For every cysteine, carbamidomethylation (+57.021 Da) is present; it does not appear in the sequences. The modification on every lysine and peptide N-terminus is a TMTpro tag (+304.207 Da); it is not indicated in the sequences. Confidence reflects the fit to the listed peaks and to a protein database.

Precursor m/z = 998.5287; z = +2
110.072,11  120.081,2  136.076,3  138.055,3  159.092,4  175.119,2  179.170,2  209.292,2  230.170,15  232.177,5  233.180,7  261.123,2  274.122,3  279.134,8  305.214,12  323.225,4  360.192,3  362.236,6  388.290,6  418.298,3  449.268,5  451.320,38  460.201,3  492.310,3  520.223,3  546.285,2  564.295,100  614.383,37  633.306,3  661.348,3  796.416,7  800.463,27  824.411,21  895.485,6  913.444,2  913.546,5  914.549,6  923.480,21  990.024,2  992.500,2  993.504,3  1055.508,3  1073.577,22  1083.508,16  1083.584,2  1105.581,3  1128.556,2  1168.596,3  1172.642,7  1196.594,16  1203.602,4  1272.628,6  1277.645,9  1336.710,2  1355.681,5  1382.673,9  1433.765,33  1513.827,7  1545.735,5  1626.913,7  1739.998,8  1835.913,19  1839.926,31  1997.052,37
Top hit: GSDPYVCLWYK - firm, 99%
Theoretical neutral mass: 1995.0421 Da; Explained intensity: 61%; Backbone bonds with an ion: 10 of 10; Protein: Cytochrome c oxidase subunit (LOC103052048, A0A9F2W9Y4); Position in protein: 48-58; Species: Python bivittatus; Measured neutral mass: 1995.043 Da
Peak identities: y1 +K at 451.320, y2 +Y at 614.383, y3 +W at 800.463, y4 +L at 913.546, y5 +C at 1073.577, y6 +V at 1172.642, b1 +G at 362.236, b2 +S at 449.268, b3 +D at 564.295, b4 +P at 661.348, b5 +Y at 824.411, b6 +V at 923.480, b7 +C at 1083.508, b8 +L at 1196.594, b9 +W at 1382.673, b10 +Y at 1545.735, b3-H2O at 546.285, a5 at 796.416, a6 at 895.485, a7 at 1055.508, a8 at 1168.596, int(PY) at 261.123, int(CL) at 274.122, int(PYV) at 360.192, int(CLW) at 460.201, int(PYVC) at 520.223, int(PYVCL) at 633.306, imm. Y at 136.076, imm. W at 159.092, cleaved tag at 305.214, y4 isotope at 914.549

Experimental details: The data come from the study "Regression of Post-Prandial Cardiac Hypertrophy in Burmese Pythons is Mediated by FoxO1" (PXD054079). Organism: Python bivittatus. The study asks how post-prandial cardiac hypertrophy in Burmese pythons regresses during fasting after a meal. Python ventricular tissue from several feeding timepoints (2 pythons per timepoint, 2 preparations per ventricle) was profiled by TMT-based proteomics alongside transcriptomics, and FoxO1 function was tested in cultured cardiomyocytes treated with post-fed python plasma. Digestion: trypsin. The measurements were made on Q Exactive HF-X. These are deconvoluted peaks, so an ion of higher charge, the precursor included, can appear at its 1+ m/z.